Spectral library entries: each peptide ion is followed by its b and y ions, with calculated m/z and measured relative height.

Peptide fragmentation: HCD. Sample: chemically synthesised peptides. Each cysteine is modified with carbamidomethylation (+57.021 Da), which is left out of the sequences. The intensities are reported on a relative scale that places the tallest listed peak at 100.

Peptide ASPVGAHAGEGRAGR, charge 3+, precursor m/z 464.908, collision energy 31
    159.076,5 = b2
    258.654,7 = y5^2
    351.686,2 = y7^2
    387.204,5 = y8^2
    412.219,57 = b5
    455.734,13 = y9^2
    491.252,7 = y10^2
    516.300,1 = y5
    519.763,100 = y11^2
    569.297,40 = y12^2
    609.802,2 = b14^2
    617.824,38 = y13^2
    661.340,1 = y14^2
    702.364,2 = y7
    773.401,1 = y8

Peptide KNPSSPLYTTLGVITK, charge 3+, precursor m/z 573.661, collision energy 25
    147.113,6 = y1
    243.145,4 = b2
    248.160,13 = y2
    306.161,33 = b6^2
    315.713,3 = y6^2
    340.198,3 = b3
    361.245,10 = y3
    362.703,7 = b7^2
    366.237,5 = y7^2
    416.761,9 = y8^2
    427.230,2 = b4
    444.235,18 = b8^2
    460.313,7 = y4
    494.759,14 = b9^2
    498.292,11 = y9^2
    514.262,34 = b5
    517.334,92 = y5
    545.282,3 = b10^2
    601.824,3 = b11^2
    603.361,4 = y11^2
    611.315,6 = b6
    630.335,2 = b12^2
    630.419,54 = y6
    679.869,2 = b13^2
    724.399,100 = b7
    731.466,56 = y7
    736.411,1 = b14^2
    786.935,4 = b15^2
    795.940,6 = y15^2
    832.514,64 = y8
    887.462,25 = b8
    988.510,4 = b9
    995.577,30 = y9
    1089.557,5 = b10

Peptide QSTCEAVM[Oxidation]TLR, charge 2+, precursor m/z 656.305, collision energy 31
    175.119,23 = y1
    216.098,20 = b2
    288.203,14 = y2
    317.146,18 = b3
    389.251,26 = y3
    536.286,57 = y4
    548.760,8 = y9^2
    635.354,55 = y5
    706.392,100 = y6
    835.434,65 = y7
    995.465,42 = y8
    1096.513,38 = y9
    1183.545,12 = y10

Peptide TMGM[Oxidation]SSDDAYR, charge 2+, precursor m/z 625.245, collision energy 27
    175.119,5 = y1
    233.095,25 = b2
    290.117,17 = b3
    338.182,5 = y2
    409.219,8 = y3
    437.152,9 = b4
    480.690,7 = y8^2
    509.201,11 = y9^2
    524.246,8 = y4
    574.721,16 = y10^2
    639.273,9 = y5
    726.305,19 = y6
    813.337,54 = y7
    960.373,11 = y8
    1017.394,100 = y9
    1148.435,2 = y10

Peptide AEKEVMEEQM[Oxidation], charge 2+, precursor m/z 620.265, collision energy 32
    166.053,100 = y1
    201.087,11 = b2
    294.112,27 = y2
    329.182,9 = b3
    409.192,2 = b7^2
    423.154,5 = y3
    458.225,34 = b4
    473.713,2 = b8^2
    552.197,4 = y4
    557.293,41 = b5
    683.237,10 = y5
    688.333,22 = b6
    782.306,2 = y6
    817.376,17 = b7
    946.419,13 = b8
    1039.443,9 = y8
    1074.477,8 = b9

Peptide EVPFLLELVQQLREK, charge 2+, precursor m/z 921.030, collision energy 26
    229.118,3 = b2
    276.155,2 = y2
    432.257,6 = y3
    473.239,2 = b4
    545.341,4 = y4
    586.324,5 = b5
    628.372,2 = y10^2
    673.399,6 = y5
    684.914,6 = y11^2
    699.408,4 = b6
    801.458,14 = y6
    806.975,100 = y13^2
    828.450,3 = b7
    856.509,2 = y14^2
    900.526,13 = y7
    941.534,4 = b8
    1013.610,13 = y8
    1040.603,1 = b9
    1142.653,20 = y9
    1255.737,17 = y10
    1368.821,5 = y11
    1515.889,2 = y12
    1612.942,3 = y13

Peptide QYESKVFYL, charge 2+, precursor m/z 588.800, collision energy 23
    132.102,69 = y1
    292.129,21 = b2
    295.165,100 = y2
    421.172,6 = b3
    442.234,16 = y3
    443.239,2 = y7^2
    523.253,22 = b8^2
    524.771,2 = y8^2
    541.302,5 = y4
    636.299,2 = b5
    669.397,15 = y5
    735.367,7 = b6
    756.429,49 = y6
    882.436,23 = b7
    885.472,64 = y7
    1045.499,11 = b8
    1048.535,14 = y8